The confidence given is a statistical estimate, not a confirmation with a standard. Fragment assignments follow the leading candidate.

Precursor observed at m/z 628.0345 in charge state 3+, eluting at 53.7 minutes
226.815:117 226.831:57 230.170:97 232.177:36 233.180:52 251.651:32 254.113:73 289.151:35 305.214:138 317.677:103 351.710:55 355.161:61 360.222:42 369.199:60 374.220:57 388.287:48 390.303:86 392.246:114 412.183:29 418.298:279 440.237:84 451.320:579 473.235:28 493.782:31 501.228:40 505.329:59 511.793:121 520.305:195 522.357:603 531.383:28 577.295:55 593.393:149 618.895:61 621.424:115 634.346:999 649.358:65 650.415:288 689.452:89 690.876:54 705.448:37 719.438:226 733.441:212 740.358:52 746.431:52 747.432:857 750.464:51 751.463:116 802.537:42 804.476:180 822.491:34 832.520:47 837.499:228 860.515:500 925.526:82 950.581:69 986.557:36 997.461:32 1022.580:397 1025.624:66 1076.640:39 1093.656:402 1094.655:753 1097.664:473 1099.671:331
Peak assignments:
m/z 305.21: tag ion
m/z 392.25: b1
m/z 451.32: y1
m/z 501.23: internal-PSSTGA
m/z 505.33: y2-NH3
m/z 511.79: y8²⁺
m/z 520.31: b2
m/z 522.36: y2
m/z 593.39: y3
m/z 634.35: b3
m/z 650.42: y4
m/z 719.44: a4
m/z 747.43: b4
m/z 751.46: y5
m/z 832.52: a5
m/z 860.52: b5
m/z 925.53: y7
m/z 1022.58: y8
Hits:
#1 [TMTpro]-SQNIIPSSTGAAK[TMTpro] (0.99)
Mods: a TMTpro tag on the N-terminus and a TMTpro tag on K13 | Theoretical neutral mass: 1881.0817 Da | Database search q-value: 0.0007 | Cleavage: one end was not made by the enzyme | Stretches of unproven order: none

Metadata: Enzyme used for proteolysis: trypsin. These spectra were measured on Orbitrap Fusion Lumos.